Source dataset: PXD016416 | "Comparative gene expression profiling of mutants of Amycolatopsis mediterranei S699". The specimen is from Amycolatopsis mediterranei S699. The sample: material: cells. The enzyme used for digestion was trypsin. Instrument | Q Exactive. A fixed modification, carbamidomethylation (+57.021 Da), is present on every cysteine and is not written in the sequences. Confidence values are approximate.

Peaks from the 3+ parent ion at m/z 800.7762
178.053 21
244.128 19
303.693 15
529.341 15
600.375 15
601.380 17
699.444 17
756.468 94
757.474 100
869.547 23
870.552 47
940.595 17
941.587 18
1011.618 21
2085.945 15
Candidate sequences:
#1 LKETFEDGLDLQAALGVAVAALR (90%)
Modified residues: none
Molecular formula: C107H178N28O34
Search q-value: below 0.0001
Protein's organism: Amycolatopsis mediterranei
Observed mass: 2399.307 Da
Peaks accounted for: [(529.341, "y5"), (600.375, "y6"), (699.444, "y7"), (756.468, "y8"), (869.547, "y9"), (940.595, "y10"), (1011.618, "y11")]